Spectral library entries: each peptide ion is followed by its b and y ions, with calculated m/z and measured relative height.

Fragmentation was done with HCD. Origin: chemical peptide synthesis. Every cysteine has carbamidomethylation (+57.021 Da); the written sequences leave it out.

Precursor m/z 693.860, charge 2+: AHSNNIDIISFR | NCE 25
175.12   38 = y1
209.10   999 = b2
296.14   160 = b3
322.19   27 = y2
409.22   127 = y3
410.18   33 = b4
433.21   2 = b8^2+
522.30   86 = y4
524.22   58 = b5
589.81   4 = y10^2+
635.39   149 = y5
637.31   93 = b6
658.34   355 = y11^2+
750.41   172 = y6
752.33   71 = b7
863.50   60 = y7
865.42   42 = b8
977.54   61 = y8
978.50   42 = b9
1065.53   9 = b10
1091.58   149 = y9
1178.62   688 = y10
1212.60   7 = b11
1315.68   2 = y11

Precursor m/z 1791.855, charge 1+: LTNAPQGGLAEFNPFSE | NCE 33
329.18   220 = b3
382.16   109 = y3
400.22   450 = b4
479.21   999 = y4
497.27   98 = b5
593.26   253 = y5
625.33   355 = b6
739.37   255 = b8
852.46   322 = b9
923.49   222 = b10
1052.54   254 = b11
1199.61   133 = b12
1313.65   93 = b13
1392.64   316 = y13

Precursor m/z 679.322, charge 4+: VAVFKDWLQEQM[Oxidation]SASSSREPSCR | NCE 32
171.11   897 = b2
175.12   271 = y1
270.18   247 = b3
519.23   297 = y4
533.24   310 = y9^2+
568.76   331 = y10^2+
612.28   999 = y11^2+
685.79   758 = y12^2+
746.37   107 = b12^2+
749.82   539 = y13^2+
766.68   210 = y19^3+
814.34   780 = y14^2+
815.70   448 = y20^3+
872.40   116 = y22^3+
878.37   594 = y15^2+
934.91   123 = y16^2+
959.53   272 = b8
1085.47   458 = y18^2+

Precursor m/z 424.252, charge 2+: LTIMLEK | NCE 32
147.11   397 = y1
215.14   819 = b2
276.16   607 = y2
317.19   20 = y5^2+
328.22   25 = b3
389.24   795 = y3
459.26   134 = b4
520.28   959 = y4
633.36   999 = y5
734.41   887 = y6